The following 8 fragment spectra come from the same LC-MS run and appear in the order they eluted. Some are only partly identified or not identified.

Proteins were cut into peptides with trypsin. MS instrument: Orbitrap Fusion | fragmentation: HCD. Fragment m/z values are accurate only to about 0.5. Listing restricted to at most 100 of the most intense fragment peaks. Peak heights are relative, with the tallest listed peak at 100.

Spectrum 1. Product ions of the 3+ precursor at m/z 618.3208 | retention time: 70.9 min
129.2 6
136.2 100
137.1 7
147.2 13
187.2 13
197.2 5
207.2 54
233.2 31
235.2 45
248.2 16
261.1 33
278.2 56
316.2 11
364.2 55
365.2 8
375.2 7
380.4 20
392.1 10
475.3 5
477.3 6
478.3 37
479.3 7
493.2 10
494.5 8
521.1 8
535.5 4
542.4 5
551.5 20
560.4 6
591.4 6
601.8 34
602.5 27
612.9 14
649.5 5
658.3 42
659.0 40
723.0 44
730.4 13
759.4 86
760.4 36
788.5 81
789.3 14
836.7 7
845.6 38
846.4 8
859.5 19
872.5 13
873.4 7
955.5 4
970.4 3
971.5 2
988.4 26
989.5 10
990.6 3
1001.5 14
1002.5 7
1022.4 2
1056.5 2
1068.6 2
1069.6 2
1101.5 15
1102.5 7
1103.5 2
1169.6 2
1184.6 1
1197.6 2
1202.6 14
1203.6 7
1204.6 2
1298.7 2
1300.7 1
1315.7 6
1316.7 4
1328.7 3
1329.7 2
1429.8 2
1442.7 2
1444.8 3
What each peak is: 147.2 = y1, 248.2 = y2, 560.4 = y5, 730.4 = y7, 859.5 = y8, 988.4 = y9, 494.5 = y9²⁺, 1101.5 = y10, 551.5 = y10²⁺, 1202.6 = y11, 601.8 = y11²⁺, 1315.7 = y12, 658.3 = y12²⁺, 1444.8 = y13, 723.0 = y13²⁺, 788.5 = y14²⁺, 845.6 = y15²⁺, 278.2 = b2, 129.2 = y1-H2O, 970.4 = y9-H2O, 649.5 = y12-H2O²⁺, 261.1 = b2-NH3, 392.1 = b3-NH3, 521.1 = b4-NH3, 136.2 = imm. Y, 971.5 = y9-H2O iso1, 989.5 = y9 iso1, 1102.5 = y10 iso1, 1203.6 = y11 iso1, 1316.7 = y12 iso1
Rank 1: YNMELTLEEAVRGVTK (0.99)
Modifications: none
Monoisotopic mass: 1851.9400 Da
Stretches of unproven order: A10-V11, R12-V14

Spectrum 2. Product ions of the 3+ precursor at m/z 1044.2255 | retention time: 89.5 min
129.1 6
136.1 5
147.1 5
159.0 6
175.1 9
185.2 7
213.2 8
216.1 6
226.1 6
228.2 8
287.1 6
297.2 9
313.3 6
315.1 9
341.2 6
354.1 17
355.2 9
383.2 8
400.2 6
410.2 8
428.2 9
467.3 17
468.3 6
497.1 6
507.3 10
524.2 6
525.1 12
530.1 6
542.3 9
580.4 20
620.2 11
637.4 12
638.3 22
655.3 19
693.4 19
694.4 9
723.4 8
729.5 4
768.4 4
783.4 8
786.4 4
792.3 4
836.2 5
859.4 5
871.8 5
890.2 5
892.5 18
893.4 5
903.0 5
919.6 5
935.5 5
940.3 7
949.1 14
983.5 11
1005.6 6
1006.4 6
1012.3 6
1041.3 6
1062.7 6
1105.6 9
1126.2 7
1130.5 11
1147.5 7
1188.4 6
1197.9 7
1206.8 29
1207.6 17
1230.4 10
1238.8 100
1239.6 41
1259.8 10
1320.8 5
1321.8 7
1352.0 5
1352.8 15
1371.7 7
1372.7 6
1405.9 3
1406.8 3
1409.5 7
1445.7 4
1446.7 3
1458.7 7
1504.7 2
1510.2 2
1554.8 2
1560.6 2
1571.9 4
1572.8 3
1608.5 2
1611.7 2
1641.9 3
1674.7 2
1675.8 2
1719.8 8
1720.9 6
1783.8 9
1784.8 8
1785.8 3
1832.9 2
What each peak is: 175.1 = y1, 226.1 = y3²⁺, 935.5 = y8, 1105.6 = y10, 1371.7 = y12, 1571.9 = y14, 786.4 = y14²⁺, 1783.8 = y16, 892.5 = y16²⁺, 1005.6 = y18²⁺, 1126.2 = y20²⁺, 1238.8 = y22²⁺, 216.1 = b3, 315.1 = b4, 428.2 = b5, 542.3 = b6, 655.3 = b7, 297.2 = b4-H2O, 410.2 = b5-H2O, 637.4 = b7-H2O, 638.3 = b7-NH3, 287.1 = a4, 400.2 = a5, 949.1 = y17²⁺ or b18²⁺, 1372.7 = y12 iso1, 1572.8 = y14 iso1, 1784.8 = y16 iso1
Rank 1: GGTVLNIPQQLILPDTVHEGIVINSAEM(ox)R (0.99)
Modifications: oxidation on M28
Monoisotopic mass: 3129.6492 Da
Stretches of unproven order: G1-T3, P8-Q9, Q10-L11, P14-D15, T16-V17, H18-E19, G20-I21, V22-A26, E27-M28

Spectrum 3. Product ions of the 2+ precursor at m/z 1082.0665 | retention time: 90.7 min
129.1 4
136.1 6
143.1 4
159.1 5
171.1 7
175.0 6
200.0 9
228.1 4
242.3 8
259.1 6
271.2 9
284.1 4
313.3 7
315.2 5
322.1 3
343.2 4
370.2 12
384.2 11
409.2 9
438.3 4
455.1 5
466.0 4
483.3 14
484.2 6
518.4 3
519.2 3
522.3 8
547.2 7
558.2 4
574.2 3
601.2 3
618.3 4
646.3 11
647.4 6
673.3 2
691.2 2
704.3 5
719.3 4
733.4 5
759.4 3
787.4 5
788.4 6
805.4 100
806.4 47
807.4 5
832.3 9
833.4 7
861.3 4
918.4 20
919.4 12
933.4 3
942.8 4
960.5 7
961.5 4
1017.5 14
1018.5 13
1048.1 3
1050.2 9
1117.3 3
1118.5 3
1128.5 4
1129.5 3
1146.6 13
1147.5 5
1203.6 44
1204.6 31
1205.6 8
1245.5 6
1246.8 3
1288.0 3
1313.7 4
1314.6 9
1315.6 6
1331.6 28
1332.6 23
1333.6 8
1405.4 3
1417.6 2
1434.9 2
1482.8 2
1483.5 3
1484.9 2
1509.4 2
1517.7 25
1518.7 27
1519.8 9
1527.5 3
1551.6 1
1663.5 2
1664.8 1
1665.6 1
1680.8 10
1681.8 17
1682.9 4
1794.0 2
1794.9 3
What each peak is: 175.0 = y1, 322.1 = y2, 409.2 = y3, 522.3 = y4, 805.4 = y7, 918.4 = y8, 1146.6 = y10, 1203.6 = y11, 1331.6 = y12, 1517.7 = y13, 759.4 = y13²⁺, 1680.8 = y14, 1794.0 = y15, 171.1 = b2, 242.3 = b3, 370.2 = b4, 483.3 = b5, 646.3 = b6, 832.3 = b7, 960.5 = b8, 1245.5 = b11, 787.4 = y7-H2O, 788.4 = y7-NH3, 1313.7 = y12-H2O, 1314.6 = y12-NH3, 1128.5 = b10-H2O, 143.1 = a2, 618.3 = a6, 1118.5 = a10, 1017.5 = y9 or b9, 136.1 = imm. Y, 159.1 = imm. W, 484.2 = b5 iso1, 647.4 = b6 iso1, 806.4 = y7 iso1, 919.4 = y8 iso1, 1147.5 = y10 iso1, 1204.6 = y11 iso1, 1315.6 = y12-NH3 iso1, 1332.6 = y12 iso1, 1518.7 = y13 iso1, 1794.9 = y15 iso1
Rank 1: VAAQLYWQGEVIPGEISFR (0.99)
Modifications: none
Monoisotopic mass: 2162.1160 Da
Stretches of unproven order: V1-A2, E10-V11, P13-E15

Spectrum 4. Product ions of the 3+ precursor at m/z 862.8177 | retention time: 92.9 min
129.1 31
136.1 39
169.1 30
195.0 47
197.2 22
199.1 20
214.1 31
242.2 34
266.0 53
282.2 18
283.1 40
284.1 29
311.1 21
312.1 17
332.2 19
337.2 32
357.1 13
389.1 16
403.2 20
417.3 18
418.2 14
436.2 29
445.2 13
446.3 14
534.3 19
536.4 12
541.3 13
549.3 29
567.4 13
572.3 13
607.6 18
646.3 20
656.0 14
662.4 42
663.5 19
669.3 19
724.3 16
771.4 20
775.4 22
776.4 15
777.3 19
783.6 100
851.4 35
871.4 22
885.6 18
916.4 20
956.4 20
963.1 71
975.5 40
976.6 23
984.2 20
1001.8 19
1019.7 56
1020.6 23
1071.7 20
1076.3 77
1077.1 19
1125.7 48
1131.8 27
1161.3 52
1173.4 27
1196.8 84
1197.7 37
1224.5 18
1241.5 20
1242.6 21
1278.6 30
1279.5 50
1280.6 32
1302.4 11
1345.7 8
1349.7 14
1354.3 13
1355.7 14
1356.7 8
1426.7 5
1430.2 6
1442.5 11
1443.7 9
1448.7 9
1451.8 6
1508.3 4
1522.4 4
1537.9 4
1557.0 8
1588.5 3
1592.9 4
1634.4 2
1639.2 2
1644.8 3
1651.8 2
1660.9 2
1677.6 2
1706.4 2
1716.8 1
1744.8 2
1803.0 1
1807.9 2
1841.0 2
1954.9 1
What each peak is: 771.4 = y6, 607.6 = y10²⁺, 783.6 = y13²⁺, 963.1 = y16²⁺, 1019.7 = y17²⁺, 1076.3 = y18²⁺, 1125.7 = y19²⁺, 1161.3 = y20²⁺, 1196.8 = y21²⁺, 195.0 = b2, 266.0 = b3, 337.2 = b4, 169.1 = b4²⁺, 436.2 = b5, 549.3 = b6, 662.4 = b7, 332.2 = b7²⁺, 724.3 = b20³⁺, 1451.8 = y12-NH3, 1355.7 = b13-H2O, 663.5 = b7 iso1
Rank 1: GHAAVLLPFDPVRDEVVLIEQIR (0.90)
Modifications: none
Monoisotopic mass: 2585.4330 Da
Stretches of unproven order: G1-H2, P8-D10, P11-R13, D14-V17, L18-E20, Q21-R23

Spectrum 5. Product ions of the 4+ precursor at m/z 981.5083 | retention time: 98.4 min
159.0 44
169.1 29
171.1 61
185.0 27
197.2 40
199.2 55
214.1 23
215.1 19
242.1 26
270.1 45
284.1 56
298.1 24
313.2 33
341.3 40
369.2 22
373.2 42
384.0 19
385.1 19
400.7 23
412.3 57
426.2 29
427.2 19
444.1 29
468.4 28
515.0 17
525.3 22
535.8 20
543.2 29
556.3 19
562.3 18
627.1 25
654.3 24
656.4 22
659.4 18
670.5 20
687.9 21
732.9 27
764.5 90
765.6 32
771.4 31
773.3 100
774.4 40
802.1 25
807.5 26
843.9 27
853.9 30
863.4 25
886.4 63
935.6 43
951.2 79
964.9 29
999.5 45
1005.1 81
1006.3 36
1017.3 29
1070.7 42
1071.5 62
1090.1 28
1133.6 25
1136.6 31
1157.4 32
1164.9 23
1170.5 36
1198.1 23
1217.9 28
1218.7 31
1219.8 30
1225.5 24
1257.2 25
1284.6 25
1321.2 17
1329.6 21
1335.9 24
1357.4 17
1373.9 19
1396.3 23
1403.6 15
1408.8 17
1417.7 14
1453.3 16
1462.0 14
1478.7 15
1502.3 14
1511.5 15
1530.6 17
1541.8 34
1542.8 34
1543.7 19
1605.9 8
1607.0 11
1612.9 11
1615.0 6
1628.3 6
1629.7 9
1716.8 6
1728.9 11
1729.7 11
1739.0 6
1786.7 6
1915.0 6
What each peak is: 284.1 = y2, 773.3 = y6, 886.4 = y7, 999.5 = y8, 1070.7 = y9, 535.8 = y9²⁺, 1541.8 = y13, 771.4 = y13²⁺, 1612.9 = y14, 863.4 = y15²⁺, 1005.1 = y18²⁺, 670.5 = y18³⁺, 1133.6 = y29³⁺, 1218.7 = y32³⁺, 199.2 = b2, 270.1 = b3, 341.3 = b4, 412.3 = b5, 525.3 = b6, 654.3 = b7, 1728.9 = b16, 1915.0 = b17, 171.1 = a2, 242.1 = a3, 159.0 = imm. W, 774.4 = y6 iso1, 1542.8 = y13 iso1, 1729.7 = b16 iso1
Rank 1: VVAAAIEQNYDERGIVWPDAIAPFQVAILPMNM(ox)HK (0.60) / VVAAAIEQNYDERGIVWPDAIAPFQVAILPM(ox)NMHK (0.40)

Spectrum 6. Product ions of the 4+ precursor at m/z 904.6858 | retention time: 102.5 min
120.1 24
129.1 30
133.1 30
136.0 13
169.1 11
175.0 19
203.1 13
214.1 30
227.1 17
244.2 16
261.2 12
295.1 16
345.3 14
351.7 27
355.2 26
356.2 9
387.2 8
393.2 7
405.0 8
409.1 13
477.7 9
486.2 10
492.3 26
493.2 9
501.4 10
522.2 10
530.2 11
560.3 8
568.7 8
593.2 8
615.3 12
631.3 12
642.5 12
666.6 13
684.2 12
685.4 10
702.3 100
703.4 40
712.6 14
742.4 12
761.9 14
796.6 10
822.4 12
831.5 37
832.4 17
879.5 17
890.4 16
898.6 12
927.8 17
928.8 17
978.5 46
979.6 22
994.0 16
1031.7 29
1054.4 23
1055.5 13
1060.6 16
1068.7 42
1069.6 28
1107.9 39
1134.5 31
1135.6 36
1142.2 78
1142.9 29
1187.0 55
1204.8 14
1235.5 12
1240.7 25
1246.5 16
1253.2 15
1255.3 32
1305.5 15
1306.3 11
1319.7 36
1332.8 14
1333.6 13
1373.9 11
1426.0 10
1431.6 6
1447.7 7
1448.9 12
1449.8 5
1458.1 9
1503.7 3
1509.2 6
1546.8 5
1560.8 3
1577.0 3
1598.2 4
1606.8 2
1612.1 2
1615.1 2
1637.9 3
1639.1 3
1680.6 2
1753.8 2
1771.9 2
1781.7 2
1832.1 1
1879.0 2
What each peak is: 175.0 = y1, 345.3 = y3, 492.3 = y4, 702.3 = y6, 351.7 = y6²⁺, 831.5 = y7, 978.5 = y8, 1235.5 = y10, 1332.8 = y11, 1204.8 = y20²⁺, 1107.9 = y28³⁺, 295.1 = b2, 409.1 = b3, 522.2 = b4, 593.2 = b5, 568.7 = b9²⁺, 890.4 = b15²⁺, 1068.7 = b18²⁺, 1142.2 = b19²⁺, 761.9 = b19³⁺, 1255.3 = b21²⁺, 685.4 = y6-NH3, 1305.5 = y22²⁺ or b11-NH3, 120.1 = imm. F, 493.2 = y4 iso1, 703.4 = y6 iso1, 832.4 = y7 iso1, 979.6 = y8 iso1, 1333.6 = y11 iso1
Rank 1: FM(ox)NLAFQHMADTAERLNEFPEQFEPLFGLR isolated at M+1 (0.90)
Modifications: oxidation on M2
Monoisotopic mass: 3613.7122 Da
Stretches of unproven order: F1-M2, F6-M9, D11-R15, L16-E18, P25-L26, G28-L29

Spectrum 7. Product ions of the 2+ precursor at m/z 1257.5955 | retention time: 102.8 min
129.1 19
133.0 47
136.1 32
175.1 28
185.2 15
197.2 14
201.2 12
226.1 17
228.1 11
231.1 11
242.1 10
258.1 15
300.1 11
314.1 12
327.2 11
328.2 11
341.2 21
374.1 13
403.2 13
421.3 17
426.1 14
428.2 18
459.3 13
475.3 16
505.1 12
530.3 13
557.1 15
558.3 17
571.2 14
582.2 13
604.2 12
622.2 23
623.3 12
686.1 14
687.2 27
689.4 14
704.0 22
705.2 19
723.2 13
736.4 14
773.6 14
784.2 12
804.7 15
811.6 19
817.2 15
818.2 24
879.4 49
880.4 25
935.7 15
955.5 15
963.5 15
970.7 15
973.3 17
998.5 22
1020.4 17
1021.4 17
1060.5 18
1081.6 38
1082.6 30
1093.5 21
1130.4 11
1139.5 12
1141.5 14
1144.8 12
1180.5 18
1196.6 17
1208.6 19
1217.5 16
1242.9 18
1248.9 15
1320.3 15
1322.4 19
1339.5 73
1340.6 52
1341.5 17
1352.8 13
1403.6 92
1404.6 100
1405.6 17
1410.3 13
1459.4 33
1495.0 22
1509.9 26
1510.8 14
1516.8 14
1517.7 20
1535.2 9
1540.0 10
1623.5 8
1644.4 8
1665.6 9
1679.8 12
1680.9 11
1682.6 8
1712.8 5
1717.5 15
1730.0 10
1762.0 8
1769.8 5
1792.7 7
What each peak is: 175.1 = y1, 475.3 = y3, 622.2 = y4, 1020.4 = y7, 1403.6 = y11, 1516.8 = y12, 1679.8 = y13, 1792.7 = y14, 258.1 = b2, 421.3 = b3, 998.5 = b8, 1208.6 = b10, 604.2 = y4-H2O, 403.2 = b3-H2O, 505.1 = b4-NH3, 705.2 = b6-NH3, 1093.5 = b9-H2O, 136.1 = imm. Y, 623.3 = y4 iso1, 1404.6 = y11 iso1, 1680.9 = y13 iso1
Rank 1: QEYTSLLYIPSQAPWDM(ox)WNR (0.99)
Modifications: oxidation on M17
Monoisotopic mass: 2513.1685 Da
Stretches of unproven order: Q1-E2, T4-L6, S11-A13, P14-D16, W18-N19

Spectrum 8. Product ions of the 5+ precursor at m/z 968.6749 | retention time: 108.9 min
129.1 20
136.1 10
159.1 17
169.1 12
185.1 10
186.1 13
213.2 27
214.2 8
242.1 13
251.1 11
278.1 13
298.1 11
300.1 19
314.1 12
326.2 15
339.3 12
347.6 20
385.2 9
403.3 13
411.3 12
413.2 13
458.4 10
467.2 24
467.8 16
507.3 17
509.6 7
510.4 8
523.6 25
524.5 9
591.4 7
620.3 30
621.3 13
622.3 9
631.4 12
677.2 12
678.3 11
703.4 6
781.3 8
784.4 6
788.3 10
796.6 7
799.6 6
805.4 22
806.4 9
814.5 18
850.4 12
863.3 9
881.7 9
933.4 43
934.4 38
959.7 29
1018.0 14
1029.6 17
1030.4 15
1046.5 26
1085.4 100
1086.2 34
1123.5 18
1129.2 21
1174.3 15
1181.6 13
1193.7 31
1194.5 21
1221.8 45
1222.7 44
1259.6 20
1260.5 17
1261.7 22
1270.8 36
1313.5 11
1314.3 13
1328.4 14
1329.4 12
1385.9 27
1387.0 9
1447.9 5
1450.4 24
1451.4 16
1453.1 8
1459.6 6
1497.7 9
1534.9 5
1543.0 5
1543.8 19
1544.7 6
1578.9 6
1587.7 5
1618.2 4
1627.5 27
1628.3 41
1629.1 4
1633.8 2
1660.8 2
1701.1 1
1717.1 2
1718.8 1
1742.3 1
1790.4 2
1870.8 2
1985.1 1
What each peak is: 1181.6 = y9, 591.4 = y9²⁺, 784.4 = y12²⁺, 1221.8 = y19²⁺, 1270.8 = y20²⁺, 1328.4 = y21²⁺, 1450.4 = y23²⁺, 1578.9 = y25²⁺, 1627.5 = y26²⁺, 1085.4 = y26³⁺, 1193.7 = y29³⁺, 251.1 = b2, 507.3 = b4, 620.3 = b5, 677.2 = b6, 339.3 = b6²⁺, 805.4 = b7, 403.3 = b7²⁺, 933.4 = b8, 467.2 = b8²⁺, 1046.5 = b9, 1261.7 = b11, 631.4 = b11²⁺, 129.1 = y1-H2O, 242.1 = y2-H2O, 1618.2 = y26-H2O²⁺, 788.3 = b7-NH3, 1029.6 = b9-NH3, 1497.7 = b26-H2O²⁺, 1385.9 = y22²⁺ or b24²⁺, 1628.3 = b28-H2O²⁺ or b28-NH3²⁺, 159.1 = imm. W, 621.3 = b5 iso1, 806.4 = b7 iso1
Rank 1: HLQQLGQQIQSPDLPAWEDNVGEWIEEMKEEWRHDVEVLK (0.99)
Modifications: none
Monoisotopic mass: 4838.3399 Da
Stretches of unproven order: H1-L2, Q10-S11, P12-L14, A16-W17, E18-D19, G22-M28, K29-E31, W32-K40